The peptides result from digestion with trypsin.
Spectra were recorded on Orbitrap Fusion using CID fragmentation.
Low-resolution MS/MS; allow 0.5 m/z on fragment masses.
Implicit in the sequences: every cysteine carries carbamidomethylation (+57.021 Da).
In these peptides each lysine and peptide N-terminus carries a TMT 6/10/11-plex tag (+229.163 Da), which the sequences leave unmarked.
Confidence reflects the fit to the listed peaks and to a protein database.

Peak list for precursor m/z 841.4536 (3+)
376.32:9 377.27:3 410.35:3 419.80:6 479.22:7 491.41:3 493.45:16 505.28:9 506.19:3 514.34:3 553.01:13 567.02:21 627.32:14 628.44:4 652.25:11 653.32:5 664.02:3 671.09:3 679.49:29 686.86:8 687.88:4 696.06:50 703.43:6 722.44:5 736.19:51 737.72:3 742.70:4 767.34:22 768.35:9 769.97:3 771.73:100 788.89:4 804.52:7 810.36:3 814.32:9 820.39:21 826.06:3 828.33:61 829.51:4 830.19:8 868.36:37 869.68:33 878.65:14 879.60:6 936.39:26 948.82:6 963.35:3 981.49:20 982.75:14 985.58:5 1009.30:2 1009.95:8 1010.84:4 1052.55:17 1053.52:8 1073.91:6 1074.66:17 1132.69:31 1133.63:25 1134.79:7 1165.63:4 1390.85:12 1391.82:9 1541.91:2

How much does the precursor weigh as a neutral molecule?
2521.339 Da [(m/z − 1.00728) × 3].

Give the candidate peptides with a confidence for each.
FHLPNFFPQLALTDM[Oxidation]EK (confidence 0.99)

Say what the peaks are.
376.32 is y1, 505.28 is y2, 652.25 is y3, 767.34 is y4, 868.36 is y5, 981.49 is y6, 491.41 is y6²⁺, 1052.55 is y7, 1165.63 is y8, 1390.85 is y10, 696.06 is y10²⁺, 377.27 is b1, 514.34 is b2, 627.32 is b3, 419.80 is b5²⁺, 985.58 is b6, 493.45 is b6²⁺, 1132.69 is b7, 567.02 is b7²⁺, 679.49 is b9²⁺, 736.19 is b10²⁺, 1541.91 is b11, 771.73 is b11²⁺, 828.33 is b12²⁺, 878.65 is b13²⁺, 936.39 is b14²⁺, 1009.95 is b15²⁺, 686.86 is y10-H2O²⁺, 820.39 is b5-H2O, 869.68 is b13-H2O²⁺, 506.19 is y2 isotope, 628.44 is b3 isotope, 653.32 is y3 isotope, 768.35 is y4 isotope, 1053.52 is y7 isotope, 1133.63 is b7 isotope, 1391.82 is y10 isotope

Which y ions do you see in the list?
y1, y2, y3, y4, y5, y6, y7, y8 and y10.

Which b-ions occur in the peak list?
b1, b2, b3, b5, b6, b7, b9, b10, b11, b12, b13, b14 and b15.

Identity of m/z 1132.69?
m/z 1132.69 is assigned as b7, that is, the first 7 residues (FHLPNFF), charge 1+.